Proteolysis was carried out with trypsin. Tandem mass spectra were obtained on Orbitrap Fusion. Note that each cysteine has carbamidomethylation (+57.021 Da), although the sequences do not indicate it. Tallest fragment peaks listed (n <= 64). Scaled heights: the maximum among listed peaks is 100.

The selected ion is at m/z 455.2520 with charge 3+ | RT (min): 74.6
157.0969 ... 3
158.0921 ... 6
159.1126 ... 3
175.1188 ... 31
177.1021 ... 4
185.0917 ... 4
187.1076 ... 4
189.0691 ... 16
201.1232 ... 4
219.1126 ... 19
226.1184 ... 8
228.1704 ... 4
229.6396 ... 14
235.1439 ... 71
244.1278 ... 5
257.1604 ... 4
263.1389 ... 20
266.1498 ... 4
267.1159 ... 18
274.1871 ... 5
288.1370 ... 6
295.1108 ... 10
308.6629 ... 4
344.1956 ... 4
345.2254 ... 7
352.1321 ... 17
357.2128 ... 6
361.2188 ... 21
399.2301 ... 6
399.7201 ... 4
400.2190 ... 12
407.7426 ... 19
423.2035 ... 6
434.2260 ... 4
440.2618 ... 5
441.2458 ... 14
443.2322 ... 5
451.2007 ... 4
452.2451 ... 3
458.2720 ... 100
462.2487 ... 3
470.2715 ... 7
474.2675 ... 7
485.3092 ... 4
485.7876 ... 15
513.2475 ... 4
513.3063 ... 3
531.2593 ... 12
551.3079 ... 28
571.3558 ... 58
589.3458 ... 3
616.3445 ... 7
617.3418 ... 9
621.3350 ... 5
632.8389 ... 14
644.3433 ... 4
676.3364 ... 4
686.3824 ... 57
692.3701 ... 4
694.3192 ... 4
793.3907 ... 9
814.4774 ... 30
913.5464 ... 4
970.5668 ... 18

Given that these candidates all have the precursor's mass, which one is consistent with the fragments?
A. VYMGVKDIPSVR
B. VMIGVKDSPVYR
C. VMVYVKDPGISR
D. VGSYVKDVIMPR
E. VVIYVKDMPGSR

Option A. Ion matches (b and y): 17 for A, 4 for B, 3 for C, 4 for D and 2 for E.

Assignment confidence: 0.99
Assignments: y1 at 175.1188; y2 at 274.1871; y3 at 361.2188; y4 at 458.2720; y4^2 at 229.6396; y5 at 571.3558; y6 at 686.3824; y7 at 814.4774; y7^2 at 407.7426; y8 at 913.5464; y9 at 970.5668; y9^2 at 485.7876; y10^2 at 551.3079; y11^2 at 632.8389; b2 at 263.1389; b4 at 451.2007; b7 at 793.3907; y1-NH3 at 158.0921; y2-NH3 at 257.1604; y3-NH3 at 344.1956; y4-H2O at 440.2618; y4-NH3 at 441.2458; y7-NH3^2 at 399.2301; a2 at 235.1439; a4 at 423.2035; GV internal at 157.0969; SV-CO internal at 159.1126; PS internal at 185.0917; SV internal at 187.1076; MG internal at 189.0691; VK internal at 228.1704; KD internal at 244.1278; YM-CO internal at 267.1159; MGV internal at 288.1370; YM internal at 295.1108; YMG internal at 352.1321; KDI internal at 357.2128; GVKD internal at 400.2190